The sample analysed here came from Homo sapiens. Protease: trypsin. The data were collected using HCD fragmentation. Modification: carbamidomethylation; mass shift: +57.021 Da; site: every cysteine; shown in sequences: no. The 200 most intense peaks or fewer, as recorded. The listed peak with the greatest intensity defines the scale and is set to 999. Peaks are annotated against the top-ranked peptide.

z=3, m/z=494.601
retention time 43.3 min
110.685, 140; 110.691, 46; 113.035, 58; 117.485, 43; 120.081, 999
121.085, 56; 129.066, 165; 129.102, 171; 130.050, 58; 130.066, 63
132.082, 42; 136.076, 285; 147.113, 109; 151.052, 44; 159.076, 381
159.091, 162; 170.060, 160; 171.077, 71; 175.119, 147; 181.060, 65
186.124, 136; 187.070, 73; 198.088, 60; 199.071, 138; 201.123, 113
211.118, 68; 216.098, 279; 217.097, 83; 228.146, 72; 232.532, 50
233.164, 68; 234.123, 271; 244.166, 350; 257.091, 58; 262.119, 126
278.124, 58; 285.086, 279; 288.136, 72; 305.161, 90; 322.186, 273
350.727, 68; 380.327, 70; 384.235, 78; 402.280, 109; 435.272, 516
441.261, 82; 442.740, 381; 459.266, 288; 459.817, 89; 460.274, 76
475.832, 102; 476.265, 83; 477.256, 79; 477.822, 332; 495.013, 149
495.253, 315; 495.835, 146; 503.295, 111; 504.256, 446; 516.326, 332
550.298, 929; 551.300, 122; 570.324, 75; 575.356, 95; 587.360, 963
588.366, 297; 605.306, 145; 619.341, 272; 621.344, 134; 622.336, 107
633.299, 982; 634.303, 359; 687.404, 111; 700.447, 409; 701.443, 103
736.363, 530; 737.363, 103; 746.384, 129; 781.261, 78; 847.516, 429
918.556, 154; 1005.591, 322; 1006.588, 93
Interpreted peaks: 147.113 is y1 | 402.280 is y3 | 516.326 is y4 | 587.360 is y5 | 700.447 is y6 | 350.727 is y6^2 | 847.516 is y7 | 918.556 is y8 | 1005.591 is y9 | 503.295 is y9^2 | 216.098 is b2 | 129.102 is y1-18 | 198.088 is b2-18 | 199.071 is b2-17 | 120.081 is imm. F | 121.085 is imm. F isotope | 588.366 is y5 isotope | 1006.588 is y9 isotope
Candidate: TNNFSAFLANVRK (prob. 99%)
Elemental formula: C66H104N20O19
Calculated mass: 1480.7787 Da
Backbone bonds with an ion: 9 of 12